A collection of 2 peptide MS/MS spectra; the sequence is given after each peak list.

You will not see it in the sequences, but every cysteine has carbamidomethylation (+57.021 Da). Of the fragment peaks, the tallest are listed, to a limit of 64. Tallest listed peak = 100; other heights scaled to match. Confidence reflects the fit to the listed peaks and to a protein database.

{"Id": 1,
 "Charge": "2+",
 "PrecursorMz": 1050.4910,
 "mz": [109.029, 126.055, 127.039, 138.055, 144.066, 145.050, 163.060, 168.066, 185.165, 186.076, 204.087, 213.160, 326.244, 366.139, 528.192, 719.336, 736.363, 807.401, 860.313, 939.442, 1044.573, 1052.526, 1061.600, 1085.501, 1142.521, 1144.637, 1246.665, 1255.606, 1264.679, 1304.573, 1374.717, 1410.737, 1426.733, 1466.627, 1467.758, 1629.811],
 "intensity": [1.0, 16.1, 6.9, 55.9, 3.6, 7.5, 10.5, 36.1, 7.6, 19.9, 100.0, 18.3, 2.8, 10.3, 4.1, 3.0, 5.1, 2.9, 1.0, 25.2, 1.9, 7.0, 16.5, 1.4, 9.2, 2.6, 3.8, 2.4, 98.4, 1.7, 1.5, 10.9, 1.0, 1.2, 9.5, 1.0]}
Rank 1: VIIPN[+1038.3751]NTYK (highly likely)
Fragment matches: 138.06 [HexNAc fragment oxonium]; 144.07 [HexNAc fragment oxonium]; 168.07 [HexNAc-2H2O oxonium]; 185.17 [a2]; 186.08 [HexNAc-H2O oxonium]; 204.09 [HexNAc oxonium]; 213.16 [b2]; 326.24 [b3]; 366.14 [HexHexNAc oxonium]; 528.19 [Hex2HexNAc oxonium]; 719.34 [y6-NH3]; 736.36 [y6]; 807.40 [Y2+Fuc++]; 1061.60 [Y0]; 1264.68 [Y1]; 1410.74 [Y1+Fuc]; 1467.76 [Y2]; 1629.81 [Y3]

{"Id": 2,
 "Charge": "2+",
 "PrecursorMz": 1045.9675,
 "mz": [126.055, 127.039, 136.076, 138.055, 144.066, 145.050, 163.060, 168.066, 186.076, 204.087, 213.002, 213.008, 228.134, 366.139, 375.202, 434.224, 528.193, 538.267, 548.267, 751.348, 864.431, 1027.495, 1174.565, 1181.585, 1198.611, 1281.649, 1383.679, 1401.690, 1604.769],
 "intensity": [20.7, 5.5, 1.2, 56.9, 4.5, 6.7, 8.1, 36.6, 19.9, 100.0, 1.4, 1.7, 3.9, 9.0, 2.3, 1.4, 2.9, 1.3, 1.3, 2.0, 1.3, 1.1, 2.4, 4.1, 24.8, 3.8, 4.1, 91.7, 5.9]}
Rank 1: INFYLN[+892.3172]GTEK (highly likely)
Fragment matches: 136.08 [Imm-Y]; 138.06 [HexNAc fragment oxonium]; 144.07 [HexNAc fragment oxonium]; 168.07 [HexNAc-2H2O oxonium]; 186.08 [HexNAc-H2O oxonium]; 204.09 [HexNAc oxonium]; 228.13 [b2]; 366.14 [HexHexNAc oxonium]; 375.20 [b3]; 434.22 [y4]; 528.19 [Hex2HexNAc oxonium]; 538.27 [b4]; 548.27 [y5]; 1198.61 [Y0]; 1401.69 [Y1]; 1604.77 [Y2]

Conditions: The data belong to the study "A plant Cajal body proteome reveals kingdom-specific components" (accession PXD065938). The sample derives from Nicotiana benthamiana. Proteins were subjected to digestion with trypsin. The software merged each recognised isotope cluster into one peak at charge 1.